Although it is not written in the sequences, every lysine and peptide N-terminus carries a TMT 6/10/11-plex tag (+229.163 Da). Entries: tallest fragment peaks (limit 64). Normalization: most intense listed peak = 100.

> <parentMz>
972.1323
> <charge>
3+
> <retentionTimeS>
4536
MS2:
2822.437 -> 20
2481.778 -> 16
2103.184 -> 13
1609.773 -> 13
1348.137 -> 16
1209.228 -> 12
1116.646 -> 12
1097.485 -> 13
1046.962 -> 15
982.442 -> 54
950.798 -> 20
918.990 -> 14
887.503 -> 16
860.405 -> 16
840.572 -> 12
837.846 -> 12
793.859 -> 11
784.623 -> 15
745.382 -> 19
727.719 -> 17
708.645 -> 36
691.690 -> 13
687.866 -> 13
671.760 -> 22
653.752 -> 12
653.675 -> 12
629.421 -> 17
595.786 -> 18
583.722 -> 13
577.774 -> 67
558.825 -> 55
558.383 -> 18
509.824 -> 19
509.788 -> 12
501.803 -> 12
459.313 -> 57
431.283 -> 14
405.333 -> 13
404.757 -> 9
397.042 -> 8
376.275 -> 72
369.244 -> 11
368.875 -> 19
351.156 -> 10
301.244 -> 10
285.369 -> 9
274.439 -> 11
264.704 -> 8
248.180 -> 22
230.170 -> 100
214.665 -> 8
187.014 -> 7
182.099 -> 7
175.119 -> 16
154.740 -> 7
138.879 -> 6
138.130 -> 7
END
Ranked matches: {"RKEEDEEDDDEDEEAVM[Oxidation]K": "highly likely"}
Elemental formula: C110[13C]12H195N26[15N]3O50S; Precursor error: +3.7 ppm; Intensity explained: 44%; Bond coverage: 7 of 17; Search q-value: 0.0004; Measured neutral mass: 2913.375 Da
Fragment annotation:
230.170,cleaved tag
376.275,y1+
459.313,y2-CH4SO+
558.383,y3-CH4SO+
558.825,b5++
629.421,y4-CH4SO+
687.866,b7++
745.382,b8++
860.405,b10++
887.503,y6-CH4SO+
950.798,precursor-CH4SO+++
982.442,b12++
1046.962,b13++
1116.646,b5+

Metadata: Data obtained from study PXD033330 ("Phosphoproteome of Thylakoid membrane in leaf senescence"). Species: Arabidopsis thaliana. Sample conditions: material: leaf thylakoid membrane; extract: phosphopeptides (Fe3+-NTA IMAC enrichment); fraction: 03. The proteins underwent trypsin digestion. Acquisition instrument: Q Exactive.